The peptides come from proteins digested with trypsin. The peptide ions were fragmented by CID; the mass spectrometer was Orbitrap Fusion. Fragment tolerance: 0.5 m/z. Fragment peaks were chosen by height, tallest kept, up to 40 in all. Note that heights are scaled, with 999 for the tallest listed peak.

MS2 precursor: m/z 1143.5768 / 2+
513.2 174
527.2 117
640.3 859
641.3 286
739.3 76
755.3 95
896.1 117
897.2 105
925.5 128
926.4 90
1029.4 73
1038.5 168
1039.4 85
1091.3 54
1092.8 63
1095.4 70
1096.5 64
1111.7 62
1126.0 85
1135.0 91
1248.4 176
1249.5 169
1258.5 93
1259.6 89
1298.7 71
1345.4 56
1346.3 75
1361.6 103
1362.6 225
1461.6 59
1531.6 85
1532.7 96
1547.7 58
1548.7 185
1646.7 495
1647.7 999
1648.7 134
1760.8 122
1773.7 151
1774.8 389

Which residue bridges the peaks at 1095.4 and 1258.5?
The gap is 163.1, which matches tyrosine (Y), residue mass 163.1.

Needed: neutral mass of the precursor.
2285.139 Da [(m/z − 1.00728) × 2].

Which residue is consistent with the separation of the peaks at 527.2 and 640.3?
Measured gap 113.1 versus residue mass 113.1: a match to leucine or isoleucine (L/I).

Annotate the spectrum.
y(5) (527.2), y(6) +L (640.3), y(7) +D (755.3), y(12) (1248.4), y(13) +I (1361.6), y(15) +SV (1547.7), y(17) +PE (1773.7), b(3) +(tmt)-GPE (513.2), b(5) +PE (739.3), b(7) +SV (925.5), b(8) +I (1038.5), b(9) +G (1095.4), b(10) +Y (1258.5), b(11) +S (1345.4), b(13) +GE (1531.6), b(14) +D (1646.7), y(6) 13C (641.3), b(7) 13C (926.4), b(8) 13C (1039.4), y(12) 13C (1249.5), b(10) 13C (1259.6), b(13) 13C (1532.7)

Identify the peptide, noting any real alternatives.
- (tmt)-GPEPESVIGYSGEDLPSAPR	0.99

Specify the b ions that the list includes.
b3, b5, b7, b8, b9, b10, b11, b13 and b14.